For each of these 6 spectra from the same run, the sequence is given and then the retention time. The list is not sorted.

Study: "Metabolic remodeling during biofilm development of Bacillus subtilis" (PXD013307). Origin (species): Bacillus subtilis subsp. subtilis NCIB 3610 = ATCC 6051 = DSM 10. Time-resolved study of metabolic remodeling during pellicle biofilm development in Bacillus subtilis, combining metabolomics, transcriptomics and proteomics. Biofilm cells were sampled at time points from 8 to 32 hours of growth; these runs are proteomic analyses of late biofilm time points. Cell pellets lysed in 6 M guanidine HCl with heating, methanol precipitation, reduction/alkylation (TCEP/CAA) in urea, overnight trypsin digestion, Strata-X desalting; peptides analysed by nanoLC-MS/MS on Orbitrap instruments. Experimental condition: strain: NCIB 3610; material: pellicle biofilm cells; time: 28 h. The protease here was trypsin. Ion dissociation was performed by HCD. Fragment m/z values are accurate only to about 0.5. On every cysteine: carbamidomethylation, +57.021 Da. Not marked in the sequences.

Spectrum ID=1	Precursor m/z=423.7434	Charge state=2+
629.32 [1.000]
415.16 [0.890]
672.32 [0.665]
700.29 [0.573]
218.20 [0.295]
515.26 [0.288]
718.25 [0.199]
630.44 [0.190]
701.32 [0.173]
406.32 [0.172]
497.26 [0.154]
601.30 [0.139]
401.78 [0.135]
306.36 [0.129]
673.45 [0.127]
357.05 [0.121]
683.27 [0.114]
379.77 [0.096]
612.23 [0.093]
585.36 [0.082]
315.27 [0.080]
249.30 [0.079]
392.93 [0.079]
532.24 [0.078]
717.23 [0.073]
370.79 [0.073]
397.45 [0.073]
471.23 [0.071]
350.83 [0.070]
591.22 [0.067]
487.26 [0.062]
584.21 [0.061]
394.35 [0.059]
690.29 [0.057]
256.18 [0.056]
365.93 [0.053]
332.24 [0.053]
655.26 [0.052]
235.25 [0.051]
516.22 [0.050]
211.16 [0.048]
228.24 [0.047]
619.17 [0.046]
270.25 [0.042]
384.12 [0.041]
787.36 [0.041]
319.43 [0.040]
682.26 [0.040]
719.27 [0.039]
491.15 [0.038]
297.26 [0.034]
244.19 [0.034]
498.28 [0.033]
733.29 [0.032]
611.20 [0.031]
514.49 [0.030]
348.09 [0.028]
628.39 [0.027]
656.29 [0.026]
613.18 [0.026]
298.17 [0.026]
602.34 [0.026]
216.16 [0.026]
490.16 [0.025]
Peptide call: RVTGTNAK - almost certain
Marked peaks: 629.32 -> b6, 700.29 -> b7, 218.20 -> y2, 515.26 -> b5, 630.44 -> b6 iso1, 701.32 -> b7 iso1, 497.26 -> b5-H2O, 601.30 -> a6, 357.05 -> b3, 683.27 -> b7-NH3, 612.23 -> b6-NH3, 591.22 -> y6, 690.29 -> y7, 256.18 -> b2, 332.24 -> y3, 516.22 -> b5 iso1, 228.24 -> a2, 682.26 -> b7-H2O, 611.20 -> b6-H2O, 613.18 -> b6-NH3 iso1, 490.16 -> y5
RT: 13.8 min

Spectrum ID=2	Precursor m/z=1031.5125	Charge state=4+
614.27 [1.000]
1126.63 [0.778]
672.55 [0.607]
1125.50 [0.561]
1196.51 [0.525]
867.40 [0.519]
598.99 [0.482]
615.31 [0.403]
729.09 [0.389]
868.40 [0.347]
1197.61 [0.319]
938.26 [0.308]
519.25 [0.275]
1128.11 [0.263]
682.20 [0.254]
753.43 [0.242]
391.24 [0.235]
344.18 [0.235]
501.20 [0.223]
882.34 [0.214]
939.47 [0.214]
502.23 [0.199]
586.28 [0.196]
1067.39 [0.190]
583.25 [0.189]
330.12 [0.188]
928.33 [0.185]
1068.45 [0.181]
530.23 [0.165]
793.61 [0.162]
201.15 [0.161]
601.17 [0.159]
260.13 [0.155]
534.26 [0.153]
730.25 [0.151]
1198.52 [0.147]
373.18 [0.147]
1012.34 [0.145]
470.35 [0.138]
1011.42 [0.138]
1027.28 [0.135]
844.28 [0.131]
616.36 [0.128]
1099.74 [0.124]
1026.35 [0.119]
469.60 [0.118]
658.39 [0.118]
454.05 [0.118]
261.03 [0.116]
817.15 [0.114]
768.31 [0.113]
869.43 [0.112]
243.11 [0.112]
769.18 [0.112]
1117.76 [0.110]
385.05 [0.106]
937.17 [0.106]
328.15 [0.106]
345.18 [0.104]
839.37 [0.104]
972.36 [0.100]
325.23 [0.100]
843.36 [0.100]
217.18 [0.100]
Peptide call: RSEQLPGVAEEFLETDAPVFWAQQGLVNEEAYQMLK - almost certain
Marked peaks: 614.27 -> b5, 672.55 -> b12 2+, 1125.50 -> y9, 1196.51 -> b11, 867.40 -> b8, 598.99 -> b11 2+, 615.31 -> b5 iso1, 729.09 -> b13 2+, 868.40 -> b8 iso1, 1197.61 -> b11 iso1, 519.25 -> y4, 682.20 -> y5, 753.43 -> y6, 391.24 -> y3, 501.20 -> b4, 882.34 -> y7, 586.28 -> a5, 1067.39 -> b10, 793.61 -> b14 2+, 260.13 -> y2, 534.26 -> b10 2+, 373.18 -> b3 or y3-H2O, 1011.42 -> y8, 1027.28 -> parent-H2O 4+, 469.60 -> b9 2+, 768.31 -> b7, 243.11 -> y2-NH3, 937.17 -> b17 2+, 839.37 -> a8
RT: 68.0 min

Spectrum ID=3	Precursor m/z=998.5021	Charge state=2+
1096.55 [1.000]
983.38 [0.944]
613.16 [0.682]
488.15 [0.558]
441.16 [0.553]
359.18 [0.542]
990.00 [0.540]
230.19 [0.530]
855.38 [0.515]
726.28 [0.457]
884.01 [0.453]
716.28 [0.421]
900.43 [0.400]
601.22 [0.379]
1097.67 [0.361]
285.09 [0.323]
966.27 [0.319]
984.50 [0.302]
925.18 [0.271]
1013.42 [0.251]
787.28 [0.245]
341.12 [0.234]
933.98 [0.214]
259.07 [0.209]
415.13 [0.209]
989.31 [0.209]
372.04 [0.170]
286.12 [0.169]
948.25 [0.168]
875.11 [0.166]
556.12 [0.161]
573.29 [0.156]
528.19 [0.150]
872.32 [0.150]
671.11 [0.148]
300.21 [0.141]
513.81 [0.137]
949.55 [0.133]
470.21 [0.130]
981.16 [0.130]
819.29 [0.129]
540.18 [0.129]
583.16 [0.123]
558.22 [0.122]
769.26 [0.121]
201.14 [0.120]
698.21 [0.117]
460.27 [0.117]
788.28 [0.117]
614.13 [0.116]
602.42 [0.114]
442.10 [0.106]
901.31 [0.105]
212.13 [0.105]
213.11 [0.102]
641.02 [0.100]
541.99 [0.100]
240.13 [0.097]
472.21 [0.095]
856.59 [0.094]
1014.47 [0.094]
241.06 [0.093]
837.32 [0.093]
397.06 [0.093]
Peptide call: TKEEIDALIQELGDRHE - almost certain
Marked peaks: 1096.55 -> y9, 983.38 -> y8, 613.16 -> y5, 488.15 -> b4, 441.16 -> y3, 359.18 -> b3, 230.19 -> b2, 855.38 -> y7, 726.28 -> y6, 884.01 -> y15 2+, 716.28 -> b6, 900.43 -> b8, 601.22 -> b5, 1097.67 -> y9 iso1, 285.09 -> y2, 984.50 -> y8 iso1, 1013.42 -> b9, 787.28 -> b7, 341.12 -> b3-H2O, 989.31 -> parent-H2O 2+, 556.12 -> y4, 573.29 -> a5, 470.21 -> b4-H2O, 583.16 -> b5-H2O, 769.26 -> b7-H2O, 698.21 -> b6-H2O or y12 2+, 460.27 -> a4, 788.28 -> b7 iso1, 614.13 -> y5 iso1, 602.42 -> b5 iso1, 442.10 -> y3 iso1, 901.31 -> b8 iso1, 212.13 -> b2-H2O, 641.02 -> y11 2+, 1014.47 -> b9 iso1, 837.32 -> y7-H2O
RT: 45.5 min

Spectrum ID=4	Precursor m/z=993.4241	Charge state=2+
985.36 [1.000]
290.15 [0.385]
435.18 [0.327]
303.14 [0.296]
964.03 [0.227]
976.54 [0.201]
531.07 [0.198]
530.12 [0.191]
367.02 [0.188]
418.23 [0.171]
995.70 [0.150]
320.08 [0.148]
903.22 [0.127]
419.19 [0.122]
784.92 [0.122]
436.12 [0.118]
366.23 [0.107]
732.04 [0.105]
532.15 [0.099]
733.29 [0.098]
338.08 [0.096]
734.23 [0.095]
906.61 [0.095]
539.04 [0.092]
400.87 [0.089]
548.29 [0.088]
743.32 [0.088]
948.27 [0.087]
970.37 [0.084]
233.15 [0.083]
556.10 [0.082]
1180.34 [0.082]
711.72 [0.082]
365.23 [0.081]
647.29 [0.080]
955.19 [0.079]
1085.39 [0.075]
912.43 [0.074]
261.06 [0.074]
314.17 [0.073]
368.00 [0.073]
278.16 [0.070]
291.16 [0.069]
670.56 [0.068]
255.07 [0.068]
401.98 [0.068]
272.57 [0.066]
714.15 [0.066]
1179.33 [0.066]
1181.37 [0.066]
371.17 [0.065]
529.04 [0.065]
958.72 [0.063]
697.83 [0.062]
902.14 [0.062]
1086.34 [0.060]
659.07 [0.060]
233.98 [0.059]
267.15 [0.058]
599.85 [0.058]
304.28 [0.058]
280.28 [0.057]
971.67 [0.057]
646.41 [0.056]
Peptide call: YRDLQMYNCWHEDR - almost certain
Marked peaks: 985.36 -> parent-NH3 2+, 290.15 -> y2, 435.18 -> b3, 303.14 -> b2-NH3, 531.07 -> b4-NH3, 530.12 -> b4-H2O, 418.23 -> b3-NH3, 320.08 -> b2, 436.12 -> b3 iso1, 906.61 -> b13 2+, 548.29 -> b4, 970.37 -> b7, 556.10 -> y4, 1179.33 -> y8
RT: 30.1 min

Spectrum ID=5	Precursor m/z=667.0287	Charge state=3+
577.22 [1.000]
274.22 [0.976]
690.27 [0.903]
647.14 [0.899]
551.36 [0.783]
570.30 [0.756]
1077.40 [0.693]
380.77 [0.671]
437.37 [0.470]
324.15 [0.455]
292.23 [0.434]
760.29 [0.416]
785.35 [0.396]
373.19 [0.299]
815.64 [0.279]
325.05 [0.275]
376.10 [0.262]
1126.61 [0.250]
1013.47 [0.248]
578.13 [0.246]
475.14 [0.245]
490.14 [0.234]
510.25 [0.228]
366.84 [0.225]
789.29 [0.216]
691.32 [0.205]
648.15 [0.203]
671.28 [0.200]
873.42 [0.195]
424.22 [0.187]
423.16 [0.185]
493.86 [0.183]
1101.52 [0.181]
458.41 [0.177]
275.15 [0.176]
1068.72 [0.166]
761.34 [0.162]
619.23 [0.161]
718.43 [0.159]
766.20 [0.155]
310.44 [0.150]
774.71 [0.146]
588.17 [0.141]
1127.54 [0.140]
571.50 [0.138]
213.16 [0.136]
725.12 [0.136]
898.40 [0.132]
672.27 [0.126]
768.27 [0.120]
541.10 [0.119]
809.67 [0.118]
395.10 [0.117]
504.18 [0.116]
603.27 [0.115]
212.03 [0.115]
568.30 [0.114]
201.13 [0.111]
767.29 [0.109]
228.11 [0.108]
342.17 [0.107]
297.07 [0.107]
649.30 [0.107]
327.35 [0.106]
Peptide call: DAHADHIILDINTPGGLVK - almost certain
Marked peaks: 647.14 -> b6, 551.36 -> b10 2+, 570.30 -> y6, 380.77 -> b7 2+, 437.37 -> b8 2+, 324.15 -> b3 or b6 2+, 760.29 -> b7, 785.35 -> y8, 1126.61 -> y11, 1013.47 -> y10, 648.15 -> b6 iso1, 671.28 -> y7, 873.42 -> b8, 493.86 -> b9 2+, 1101.52 -> b10, 761.34 -> b7 iso1, 619.23 -> a6, 1127.54 -> y11 iso1, 571.50 -> y6 iso1, 898.40 -> y9, 395.10 -> b4, 228.11 -> y2-H2O, 342.17 -> y3-NH3
RT: 44.2 min

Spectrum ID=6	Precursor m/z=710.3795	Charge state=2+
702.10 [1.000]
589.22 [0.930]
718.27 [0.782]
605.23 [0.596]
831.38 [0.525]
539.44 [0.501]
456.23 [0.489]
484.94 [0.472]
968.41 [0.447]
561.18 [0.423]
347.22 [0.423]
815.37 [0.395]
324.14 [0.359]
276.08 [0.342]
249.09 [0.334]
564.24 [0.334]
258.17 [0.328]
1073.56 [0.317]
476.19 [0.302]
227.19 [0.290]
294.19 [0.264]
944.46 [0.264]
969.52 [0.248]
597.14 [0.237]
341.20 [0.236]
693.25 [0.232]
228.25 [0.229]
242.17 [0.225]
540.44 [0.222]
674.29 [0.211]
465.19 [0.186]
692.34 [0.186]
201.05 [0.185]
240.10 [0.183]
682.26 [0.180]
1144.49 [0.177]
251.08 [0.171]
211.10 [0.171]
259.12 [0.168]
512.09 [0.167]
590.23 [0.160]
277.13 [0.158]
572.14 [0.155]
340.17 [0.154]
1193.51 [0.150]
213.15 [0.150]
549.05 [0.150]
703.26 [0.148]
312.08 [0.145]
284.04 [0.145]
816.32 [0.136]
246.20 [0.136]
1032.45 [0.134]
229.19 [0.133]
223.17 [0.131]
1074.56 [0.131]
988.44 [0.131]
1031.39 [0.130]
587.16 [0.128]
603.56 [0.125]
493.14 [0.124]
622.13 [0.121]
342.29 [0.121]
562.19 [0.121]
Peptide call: [Gln->pyro-Glu]-QVLQHIIEEAEK - almost certain
Marked peaks: 589.22 -> b5, 718.27 -> y6, 605.23 -> y5, 831.38 -> y7, 484.94 -> y8 2+, 968.41 -> y8, 347.22 -> y3, 815.37 -> b7, 324.14 -> b3, 276.08 -> y2, 1073.56 -> b9, 476.19 -> y4, 944.46 -> b8, 969.52 -> y8 iso1, 1144.49 -> b10, 211.10 -> b2, 590.23 -> b5 iso1, 572.14 -> b5-NH3, 816.32 -> b7 iso1, 1074.56 -> b9 iso1
RT: 53.0 min